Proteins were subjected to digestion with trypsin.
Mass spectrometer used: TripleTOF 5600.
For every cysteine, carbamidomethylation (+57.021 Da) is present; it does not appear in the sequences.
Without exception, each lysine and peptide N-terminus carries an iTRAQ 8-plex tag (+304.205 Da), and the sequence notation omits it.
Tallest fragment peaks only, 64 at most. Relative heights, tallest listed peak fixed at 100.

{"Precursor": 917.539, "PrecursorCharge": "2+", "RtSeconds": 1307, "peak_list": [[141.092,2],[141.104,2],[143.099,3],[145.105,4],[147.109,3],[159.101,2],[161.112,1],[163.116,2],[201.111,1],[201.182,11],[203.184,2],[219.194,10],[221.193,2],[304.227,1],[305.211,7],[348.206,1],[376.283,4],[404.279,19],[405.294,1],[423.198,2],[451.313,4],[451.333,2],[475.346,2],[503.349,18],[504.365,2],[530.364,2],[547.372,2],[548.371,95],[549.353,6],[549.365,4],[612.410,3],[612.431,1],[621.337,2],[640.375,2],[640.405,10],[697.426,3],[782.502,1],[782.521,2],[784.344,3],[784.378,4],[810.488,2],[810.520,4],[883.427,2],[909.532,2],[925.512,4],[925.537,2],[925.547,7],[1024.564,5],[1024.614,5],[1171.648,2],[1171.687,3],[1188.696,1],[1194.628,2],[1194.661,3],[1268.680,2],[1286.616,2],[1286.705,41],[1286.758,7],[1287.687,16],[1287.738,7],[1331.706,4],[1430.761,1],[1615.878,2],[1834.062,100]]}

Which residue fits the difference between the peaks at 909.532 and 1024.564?
Gap 115.032: aspartate (D), residue mass 115.027.

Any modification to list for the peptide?
None to report.

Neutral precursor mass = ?
1833.063 Da, the result of (m/z minus 1.00728) times 2.

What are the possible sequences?
VVHGIDVFDPK
P(correct): 99%

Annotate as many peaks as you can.
451.313 → y1
548.371 → y2
909.532 → y5
1024.564 → y6
1194.661 → y8
1331.706 → y9
404.279 → b1
503.349 → b2
640.405 → b3
697.426 → b4
810.520 → b5
925.537 → b6
1024.614 → b7
1171.687 → b8
1286.705 → b9
1268.680 → b9-H2O
376.283 → a1
475.346 → a2
612.410 → a3
782.521 → a5
1834.062 → precursor
423.198 → int(HGID)
305.211 → whole tag

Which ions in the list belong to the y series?
y1, y2, y5, y6, y8 and y9.

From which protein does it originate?
Sucrose synthase (Ahy_B06g080596, A0A444YIE4), residues 511 to 521; the same sequence is also encoded elsewhere (other genes: 5).